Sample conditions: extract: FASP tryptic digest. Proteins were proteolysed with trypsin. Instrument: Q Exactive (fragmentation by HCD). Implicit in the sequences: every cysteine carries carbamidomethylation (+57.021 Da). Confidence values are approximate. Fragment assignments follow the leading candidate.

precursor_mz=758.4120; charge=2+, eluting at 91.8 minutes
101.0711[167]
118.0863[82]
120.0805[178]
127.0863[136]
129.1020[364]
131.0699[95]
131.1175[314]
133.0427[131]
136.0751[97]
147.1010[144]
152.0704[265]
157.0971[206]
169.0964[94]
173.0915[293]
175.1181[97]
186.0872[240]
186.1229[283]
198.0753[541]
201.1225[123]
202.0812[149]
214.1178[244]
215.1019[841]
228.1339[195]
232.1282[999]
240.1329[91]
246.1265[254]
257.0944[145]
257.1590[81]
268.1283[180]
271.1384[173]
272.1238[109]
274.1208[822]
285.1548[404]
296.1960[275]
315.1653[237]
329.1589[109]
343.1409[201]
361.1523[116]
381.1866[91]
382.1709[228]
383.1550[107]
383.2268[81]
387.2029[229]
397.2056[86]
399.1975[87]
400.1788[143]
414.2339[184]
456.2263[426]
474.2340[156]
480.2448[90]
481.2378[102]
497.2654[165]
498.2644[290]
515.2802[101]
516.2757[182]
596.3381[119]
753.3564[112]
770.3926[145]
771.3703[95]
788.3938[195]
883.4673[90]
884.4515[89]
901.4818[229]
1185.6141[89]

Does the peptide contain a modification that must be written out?
Modifications to report: none.

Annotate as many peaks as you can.
| m/z | ion |
|---|---|
| 118.09 | y1 |
| 232.13 | y2 |
| 516.28 | y5 |
| 274.12 | b2 |
| 387.20 | b3 |
| 474.23 | b4 |
| 788.39 | b7 |
| 901.48 | b8 |
| 1185.61 | b11 |
| 214.12 | y2-H2O |
| 215.10 | y2-NH3 |
| 456.23 | b4-H2O |
| 770.39 | b7-H2O |
| 771.37 | b7-NH3 |
| 883.47 | b8-H2O |
| 884.45 | b8-NH3 |
| 246.13 | a2 |
| 271.14 | int(GVN) |
| 285.15 | int(VQG) |
| 315.17 | int(ISN) |
| 343.14 | int(CLS-H2O) |
| 361.15 | int(CLS) |
| 399.20 | int(QGVN) |
| 414.23 | int(SNLV) |
| 101.07 | immonium Q |
| 133.04 | immonium C(cam) |

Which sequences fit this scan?
LCLSISNLVQGVNV
P(correct): 0.99
Other contenders: -

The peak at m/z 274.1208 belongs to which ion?
Assignment for m/z 274.1208: b2, i.e. the first 2 residues (LC), charge 1+.

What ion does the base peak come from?
What appears at m/z 232.1282 is y2, namely the last 2 residues (NV), charge 1+.

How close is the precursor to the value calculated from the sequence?
That is an error of -2.1 ppm, since the calculated m/z is 758.4136.